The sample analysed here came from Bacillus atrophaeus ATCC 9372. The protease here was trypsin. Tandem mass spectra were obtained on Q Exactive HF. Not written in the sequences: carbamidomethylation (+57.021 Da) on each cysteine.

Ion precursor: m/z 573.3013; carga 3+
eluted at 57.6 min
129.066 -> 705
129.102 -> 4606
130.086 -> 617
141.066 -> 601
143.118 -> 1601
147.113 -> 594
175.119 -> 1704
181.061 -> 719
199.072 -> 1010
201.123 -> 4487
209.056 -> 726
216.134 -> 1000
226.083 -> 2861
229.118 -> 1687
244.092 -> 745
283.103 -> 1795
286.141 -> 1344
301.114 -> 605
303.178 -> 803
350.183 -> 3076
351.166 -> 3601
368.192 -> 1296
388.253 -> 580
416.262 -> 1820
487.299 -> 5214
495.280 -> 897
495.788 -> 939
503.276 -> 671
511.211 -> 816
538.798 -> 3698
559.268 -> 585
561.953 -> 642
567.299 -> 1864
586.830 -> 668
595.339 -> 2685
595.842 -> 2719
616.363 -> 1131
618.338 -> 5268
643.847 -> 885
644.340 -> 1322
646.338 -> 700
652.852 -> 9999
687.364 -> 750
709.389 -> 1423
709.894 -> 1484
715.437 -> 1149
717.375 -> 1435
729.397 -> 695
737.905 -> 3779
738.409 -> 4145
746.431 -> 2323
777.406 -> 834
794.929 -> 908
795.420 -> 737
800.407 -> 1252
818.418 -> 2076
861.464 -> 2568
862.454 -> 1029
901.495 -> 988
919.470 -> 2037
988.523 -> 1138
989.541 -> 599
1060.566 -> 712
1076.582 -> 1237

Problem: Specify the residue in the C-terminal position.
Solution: The residue is arginine (R).

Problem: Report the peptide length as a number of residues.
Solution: 15 residues long.

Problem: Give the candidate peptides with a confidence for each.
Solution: ENGIDLSKDKMALQR
Probability correct: 0.99

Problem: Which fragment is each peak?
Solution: 175.119 is y_1 | 201.123 is LS internal | 216.134 is SK internal | 226.083 is b_2-H2O | 229.118 is ID internal | 244.092 is b_2 | 283.103 is b_3-H2O | 286.141 is GID internal | 301.114 is b_3 | 303.178 is y_2 | 416.262 is y_3 | 487.299 is y_4 | 495.280 is y_8²⁺ | 511.211 is b_5-H2O | 538.798 is y_9²⁺ | 567.299 is prec-H2O³⁺ | 586.830 is y_10-NH3²⁺ | 595.339 is y_10²⁺ | 595.842 is y_10²⁺+i | 618.338 is y_5 | 643.847 is y_11-H2O²⁺ | 644.340 is y_11-NH3²⁺ | 652.852 is y_11²⁺ | 709.389 is y_12²⁺ | 709.894 is y_12²⁺+i | 737.905 is y_13²⁺ | 738.409 is y_13²⁺+i | 746.431 is y_6 | 794.929 is y_14²⁺ | 861.464 is y_7 | 1076.582 is y_9

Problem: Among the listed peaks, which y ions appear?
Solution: y1, y2, y3, y4, y5, y6, y7, y8, y9, y10, y11, y12, y13 and y14.

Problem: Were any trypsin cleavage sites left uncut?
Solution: The count is 2, after K8 and K10.